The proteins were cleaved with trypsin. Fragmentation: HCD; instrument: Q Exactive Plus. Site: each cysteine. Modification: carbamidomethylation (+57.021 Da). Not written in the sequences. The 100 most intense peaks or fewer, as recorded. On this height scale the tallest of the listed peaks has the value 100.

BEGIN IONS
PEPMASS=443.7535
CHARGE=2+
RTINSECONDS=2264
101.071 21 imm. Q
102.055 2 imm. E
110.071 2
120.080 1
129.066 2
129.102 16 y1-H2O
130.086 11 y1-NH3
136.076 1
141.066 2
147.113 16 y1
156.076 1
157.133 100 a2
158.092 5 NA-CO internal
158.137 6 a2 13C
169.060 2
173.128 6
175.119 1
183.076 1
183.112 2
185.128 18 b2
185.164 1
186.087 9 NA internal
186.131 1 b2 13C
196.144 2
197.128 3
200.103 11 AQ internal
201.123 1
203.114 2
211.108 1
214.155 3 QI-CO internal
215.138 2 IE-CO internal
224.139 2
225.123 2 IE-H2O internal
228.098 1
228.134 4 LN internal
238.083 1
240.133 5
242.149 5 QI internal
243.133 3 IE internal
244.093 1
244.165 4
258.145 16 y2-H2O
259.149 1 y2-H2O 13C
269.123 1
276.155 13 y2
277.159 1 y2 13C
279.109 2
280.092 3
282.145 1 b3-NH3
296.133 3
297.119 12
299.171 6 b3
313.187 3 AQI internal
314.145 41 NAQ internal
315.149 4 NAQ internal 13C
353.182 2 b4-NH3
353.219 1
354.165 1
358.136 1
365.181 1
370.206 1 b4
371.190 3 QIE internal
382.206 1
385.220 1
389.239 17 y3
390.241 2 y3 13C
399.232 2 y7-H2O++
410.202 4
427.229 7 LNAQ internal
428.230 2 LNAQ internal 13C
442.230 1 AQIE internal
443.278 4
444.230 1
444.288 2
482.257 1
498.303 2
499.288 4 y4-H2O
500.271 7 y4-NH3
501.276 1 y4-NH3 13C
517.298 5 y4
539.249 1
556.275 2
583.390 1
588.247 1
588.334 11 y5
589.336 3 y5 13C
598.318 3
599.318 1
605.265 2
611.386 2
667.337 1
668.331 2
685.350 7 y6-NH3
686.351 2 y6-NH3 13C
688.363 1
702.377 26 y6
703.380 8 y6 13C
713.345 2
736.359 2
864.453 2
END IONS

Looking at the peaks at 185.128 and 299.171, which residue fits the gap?
Difference 114.043, in line with asparagine (N) (residue mass 114.043).

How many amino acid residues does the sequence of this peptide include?
8 residues long.

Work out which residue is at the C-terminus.
Residue: lysine (K).

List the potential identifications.
ALNAQIEK
Reliability: 99%

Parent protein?
Photosystem I reaction center subunit III, chloroplastic (PSAF, Q9SHE8), residues 108 to 115; the same sequence is also encoded elsewhere (other genes: 1).

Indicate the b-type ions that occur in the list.
b2, b3 and b4.

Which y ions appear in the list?
y1, y2, y3, y4, y5 and y6.

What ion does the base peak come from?
Assignment for m/z 157.133: a2, i.e. the first 2 residues (AL), charge 1+, minus CO.